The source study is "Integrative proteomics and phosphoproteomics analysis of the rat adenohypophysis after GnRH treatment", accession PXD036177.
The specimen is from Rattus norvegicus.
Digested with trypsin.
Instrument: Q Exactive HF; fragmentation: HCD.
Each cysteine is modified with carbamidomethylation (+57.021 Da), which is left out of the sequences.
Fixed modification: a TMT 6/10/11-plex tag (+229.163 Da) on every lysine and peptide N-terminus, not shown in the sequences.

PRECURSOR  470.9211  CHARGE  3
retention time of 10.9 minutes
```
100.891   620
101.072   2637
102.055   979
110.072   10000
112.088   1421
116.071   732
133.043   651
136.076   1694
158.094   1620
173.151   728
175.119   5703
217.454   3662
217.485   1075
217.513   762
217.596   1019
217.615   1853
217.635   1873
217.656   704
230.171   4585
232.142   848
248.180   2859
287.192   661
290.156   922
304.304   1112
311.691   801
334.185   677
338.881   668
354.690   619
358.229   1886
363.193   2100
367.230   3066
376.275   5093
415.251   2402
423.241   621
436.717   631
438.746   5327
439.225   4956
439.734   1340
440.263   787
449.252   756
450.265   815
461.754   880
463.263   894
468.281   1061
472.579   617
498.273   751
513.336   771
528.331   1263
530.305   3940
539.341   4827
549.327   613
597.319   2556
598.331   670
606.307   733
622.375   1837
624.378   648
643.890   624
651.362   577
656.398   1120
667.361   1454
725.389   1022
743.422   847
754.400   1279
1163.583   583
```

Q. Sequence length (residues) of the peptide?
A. Residues: 7.

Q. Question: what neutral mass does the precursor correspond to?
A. Evaluating 3 × (m/z − 1.00728) gives 1409.741 Da.

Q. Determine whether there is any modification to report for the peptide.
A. Yes, it bears oxidation on M5.

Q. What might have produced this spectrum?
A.
  HTEQM[+15.9949]YK: very strong, 99%

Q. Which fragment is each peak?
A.
376.275,y1
539.341,y2
367.230,b1
468.281,b2
597.319,b3
725.389,b4
363.193,b4^2
436.717,b5^2
622.375,y3-64
450.265,b2-18
290.156,b3-18^2
101.072,immonium Q
102.055,immonium E
110.072,immonium H
136.076,immonium Y
230.171,cleaved tag

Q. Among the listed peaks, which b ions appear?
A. b1, b2, b3, b4 and b5.

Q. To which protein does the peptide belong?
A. Actin related protein 2/3 complex, subunit 4 (Arpc4, A0ABZ3NNN1), residues 167 to 173.

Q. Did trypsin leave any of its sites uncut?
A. It has none.